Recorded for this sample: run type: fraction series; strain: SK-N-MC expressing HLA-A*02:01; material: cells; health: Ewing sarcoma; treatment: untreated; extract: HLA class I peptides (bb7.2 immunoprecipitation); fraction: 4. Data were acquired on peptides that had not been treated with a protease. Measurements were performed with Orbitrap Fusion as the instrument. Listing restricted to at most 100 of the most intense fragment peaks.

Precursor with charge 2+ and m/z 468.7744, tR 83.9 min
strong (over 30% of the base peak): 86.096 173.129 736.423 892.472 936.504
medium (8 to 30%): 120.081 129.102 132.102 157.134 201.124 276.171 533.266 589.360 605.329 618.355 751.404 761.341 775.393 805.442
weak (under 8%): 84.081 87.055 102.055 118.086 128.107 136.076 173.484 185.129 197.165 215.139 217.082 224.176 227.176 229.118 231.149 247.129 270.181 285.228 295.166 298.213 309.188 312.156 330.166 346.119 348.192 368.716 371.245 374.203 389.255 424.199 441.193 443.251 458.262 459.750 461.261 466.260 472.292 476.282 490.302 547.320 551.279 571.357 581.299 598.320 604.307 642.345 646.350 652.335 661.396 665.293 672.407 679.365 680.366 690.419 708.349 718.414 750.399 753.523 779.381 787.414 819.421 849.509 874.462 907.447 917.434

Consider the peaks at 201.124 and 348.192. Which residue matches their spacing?
The observed gap, 147.068, agrees with the residue mass of phenylalanine (F), 147.068.

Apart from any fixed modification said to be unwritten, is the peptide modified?
No modifications to list.

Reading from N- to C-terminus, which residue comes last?
The residue is leucine or isoleucine (L/I).

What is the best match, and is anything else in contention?
1. SLFKLTDL (0.99)

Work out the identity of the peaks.
| m/z | ion |
|---|---|
| 84.081 | Imm-K-NH3 |
| 86.096 | Imm-L/I |
| 120.081 | Imm-F |
| 132.102 | y1 |
| 173.129 | a2 |
| 201.124 | b2 |
| 215.139 | int LT |
| 217.082 | int TD |
| 229.118 | y2-H2O |
| 247.129 | y2 |
| 276.171 | int FK |
| 330.166 | y3-H2O |
| 348.192 | b3 |
| 368.716 | y6++ |
| 389.255 | int LFK |
| 443.251 | y4-H2O |
| 458.262 | int KLTD |
| 461.261 | y4 |
| 476.282 | b4 |
| 490.302 | int FKLT |
| 571.357 | b5-H2O |
| 672.407 | b6-H2O |
| 690.419 | b6 |
| 718.414 | y6-H2O |
| 736.423 | y6 |
| 805.442 | b7 |
| 849.509 | y7 |

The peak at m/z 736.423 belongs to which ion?
At m/z 736.423 the ion is y6, which denotes the last 6 residues (FKLTDL), charge 1+.